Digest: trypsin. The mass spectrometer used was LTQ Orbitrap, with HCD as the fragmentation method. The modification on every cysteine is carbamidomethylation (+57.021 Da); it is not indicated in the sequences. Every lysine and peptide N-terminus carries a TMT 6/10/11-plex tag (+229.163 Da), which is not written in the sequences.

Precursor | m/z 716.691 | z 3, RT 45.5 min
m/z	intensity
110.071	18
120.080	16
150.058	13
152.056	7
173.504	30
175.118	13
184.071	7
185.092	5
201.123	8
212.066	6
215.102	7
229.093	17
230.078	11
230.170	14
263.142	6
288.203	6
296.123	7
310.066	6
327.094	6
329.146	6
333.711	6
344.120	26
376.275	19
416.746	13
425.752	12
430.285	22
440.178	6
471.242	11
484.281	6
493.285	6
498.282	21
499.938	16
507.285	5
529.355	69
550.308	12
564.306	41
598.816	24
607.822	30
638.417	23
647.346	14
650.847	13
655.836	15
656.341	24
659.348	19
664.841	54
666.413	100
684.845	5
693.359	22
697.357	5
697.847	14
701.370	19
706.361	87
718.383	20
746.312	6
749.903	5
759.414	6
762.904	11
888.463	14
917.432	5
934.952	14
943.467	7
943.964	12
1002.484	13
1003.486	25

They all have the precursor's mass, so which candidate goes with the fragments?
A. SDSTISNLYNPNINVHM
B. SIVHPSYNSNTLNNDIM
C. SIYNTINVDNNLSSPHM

B fits best. b and y ions that find a matching peak: 1 for A, 12 for B and 2 for C.

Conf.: very high, 99%
Fragment annotation: imm(H) 110.071; y1 150.058; int. PS 185.092; int. NN 229.093; int. ND 230.078; whole tag 230.170; y2 263.142; b4++ 333.711; int. NND 344.120; b6-H2O++ 416.746; b6++ 425.752; b2 430.285; b7-H2O++ 498.282; b7++ 507.285; b3 529.355; b8++ 564.306; b9-H2O++ 598.816; b9++ 607.822; a4 638.417; b10-H2O++ 655.836; b10++ 664.841; b4 666.413; b11-H2O++ 706.361; b12-H2O++ 762.904; b15-NH3++ 934.952; b15++ 943.467; b15++ M+1 943.964